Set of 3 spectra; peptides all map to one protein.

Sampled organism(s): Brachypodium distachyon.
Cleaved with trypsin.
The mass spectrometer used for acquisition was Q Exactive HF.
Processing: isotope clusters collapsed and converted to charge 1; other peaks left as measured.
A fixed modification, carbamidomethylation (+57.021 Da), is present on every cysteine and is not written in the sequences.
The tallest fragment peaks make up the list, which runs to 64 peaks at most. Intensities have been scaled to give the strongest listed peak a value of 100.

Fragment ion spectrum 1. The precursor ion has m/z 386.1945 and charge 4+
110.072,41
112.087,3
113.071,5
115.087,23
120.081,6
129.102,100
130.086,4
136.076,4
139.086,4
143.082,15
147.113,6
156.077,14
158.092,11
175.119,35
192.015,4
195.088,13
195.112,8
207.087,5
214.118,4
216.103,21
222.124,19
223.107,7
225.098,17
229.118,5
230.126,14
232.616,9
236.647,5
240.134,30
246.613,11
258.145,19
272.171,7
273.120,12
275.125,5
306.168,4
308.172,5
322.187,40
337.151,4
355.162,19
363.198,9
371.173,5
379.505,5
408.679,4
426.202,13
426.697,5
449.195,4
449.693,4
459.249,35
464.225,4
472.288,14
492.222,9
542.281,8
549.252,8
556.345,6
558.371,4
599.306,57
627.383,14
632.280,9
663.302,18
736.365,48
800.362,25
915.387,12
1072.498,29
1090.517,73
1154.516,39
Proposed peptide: GHLPHHGSVAGETSR (99%)
Interpreted peaks:
110.07: imm. H
112.09: imm. R-NH3
158.09: y1-NH3
175.12: y1
195.09: b2
308.17: b3
363.20: y3
542.28: b5
736.37: b7

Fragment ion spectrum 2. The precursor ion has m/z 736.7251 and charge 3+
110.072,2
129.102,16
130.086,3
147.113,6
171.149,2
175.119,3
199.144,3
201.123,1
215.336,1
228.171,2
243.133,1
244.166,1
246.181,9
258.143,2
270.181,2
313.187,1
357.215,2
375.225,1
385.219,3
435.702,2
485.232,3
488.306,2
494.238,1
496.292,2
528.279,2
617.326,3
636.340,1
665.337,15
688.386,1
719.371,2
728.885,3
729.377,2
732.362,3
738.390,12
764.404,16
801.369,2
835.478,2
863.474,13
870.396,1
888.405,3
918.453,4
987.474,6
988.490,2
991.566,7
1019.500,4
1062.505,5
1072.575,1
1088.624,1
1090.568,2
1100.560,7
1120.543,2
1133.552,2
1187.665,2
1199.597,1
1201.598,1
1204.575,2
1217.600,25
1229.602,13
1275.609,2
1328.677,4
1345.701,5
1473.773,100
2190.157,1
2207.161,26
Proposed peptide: REELHVVKPTTSVDEALER (99%)
Interpreted peaks:
110.07: imm. H
175.12: y1
496.29: b8 2+
528.28: b4
617.33: y5
665.34: b5
732.36: y6
764.40: b6
835.48: a7
863.47: b7
918.45: y8
991.57: b8
1019.50: y9
1088.62: b9
1120.54: y10
1199.60: y11-H2O
1217.60: y11
1328.68: y12-NH3
1345.70: y12

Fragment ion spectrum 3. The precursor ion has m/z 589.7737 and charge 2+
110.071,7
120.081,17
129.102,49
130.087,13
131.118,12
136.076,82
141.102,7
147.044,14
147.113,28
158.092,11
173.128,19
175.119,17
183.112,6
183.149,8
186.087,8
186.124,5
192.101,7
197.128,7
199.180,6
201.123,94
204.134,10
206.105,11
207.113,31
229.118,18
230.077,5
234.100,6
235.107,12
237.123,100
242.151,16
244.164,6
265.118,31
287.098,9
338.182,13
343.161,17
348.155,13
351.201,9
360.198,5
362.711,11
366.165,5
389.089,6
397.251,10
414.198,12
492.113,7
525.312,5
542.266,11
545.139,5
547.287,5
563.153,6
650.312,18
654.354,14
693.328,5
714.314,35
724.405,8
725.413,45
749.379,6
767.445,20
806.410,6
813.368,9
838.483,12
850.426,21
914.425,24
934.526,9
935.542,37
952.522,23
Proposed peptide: TYTVGDFM[Oxidation]TK (99%)
Interpreted peaks:
120.08: imm. F
129.10: y1-H2O
130.09: y1-NH3
136.08: imm. Y
147.11: y1
237.12: a2
265.12: b2
348.16: b3-H2O
366.17: b3
542.27: y4
650.31: y6-CH4SO
714.31: y6
749.38: y7-CH4SO
850.43: y8-CH4SO
914.43: y8

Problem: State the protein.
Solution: CBS domain-containing protein (LOC100829015, I1I2S1).

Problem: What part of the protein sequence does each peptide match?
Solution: GHLPHHGSVAGETSR (56-70), TYTVGDFMTK (71-80), REELHVVKPTTSVDEALER (81-99).

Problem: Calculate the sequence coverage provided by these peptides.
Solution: Covered residues: 44/233 (19%).